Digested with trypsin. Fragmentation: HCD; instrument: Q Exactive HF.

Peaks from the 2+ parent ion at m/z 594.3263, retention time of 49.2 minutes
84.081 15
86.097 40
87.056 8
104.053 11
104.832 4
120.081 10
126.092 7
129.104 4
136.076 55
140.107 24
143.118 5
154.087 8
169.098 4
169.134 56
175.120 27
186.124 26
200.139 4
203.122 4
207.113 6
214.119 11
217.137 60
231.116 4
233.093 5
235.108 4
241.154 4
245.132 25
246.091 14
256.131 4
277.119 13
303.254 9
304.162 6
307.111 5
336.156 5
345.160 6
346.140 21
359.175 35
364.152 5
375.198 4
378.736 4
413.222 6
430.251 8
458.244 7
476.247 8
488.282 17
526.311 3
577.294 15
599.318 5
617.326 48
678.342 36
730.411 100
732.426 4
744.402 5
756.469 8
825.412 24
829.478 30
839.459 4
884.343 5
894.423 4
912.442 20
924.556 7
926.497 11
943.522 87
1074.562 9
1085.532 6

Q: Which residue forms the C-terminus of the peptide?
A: Arginine (R)

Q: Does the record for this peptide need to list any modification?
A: Yep: propionylation on K7.

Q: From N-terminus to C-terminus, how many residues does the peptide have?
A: Peptide length = 9 residues.

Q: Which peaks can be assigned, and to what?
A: y1+ +R (175.12), y2+ +E (304.16), y3+ +K(+56.03) (488.28), y4+ +E (617.33), y5+ +I (730.41), y6+ +V (829.48), y7+ +N (943.52), y8+ +M (1074.56), b2+ +LM (245.13), b3+ +N (359.18), b4+ +V (458.24), y4-H2O+ (599.32), y7-NH3+ (926.50), a2+ (217.14), a4+ (430.25), int(NV-CO) (186.12), int(NV) (214.12), int(MN) (246.09), int(MNV) (345.16), imm L/I (86.10), imm N (87.06), imm M (104.05)

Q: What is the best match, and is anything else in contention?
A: LMNVIEK(+56.03)ER [90%]

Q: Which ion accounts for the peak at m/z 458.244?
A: m/z 458.244 is identified as b4+, representing the first 4 residues (LMNV), charge 1+.

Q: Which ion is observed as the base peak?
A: m/z 730.411 = y5+; the last 5 residues (IEKER), charge 1+.

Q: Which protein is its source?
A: Replication factor C subunit 2 (RFC2, P35250), residues 202 to 210.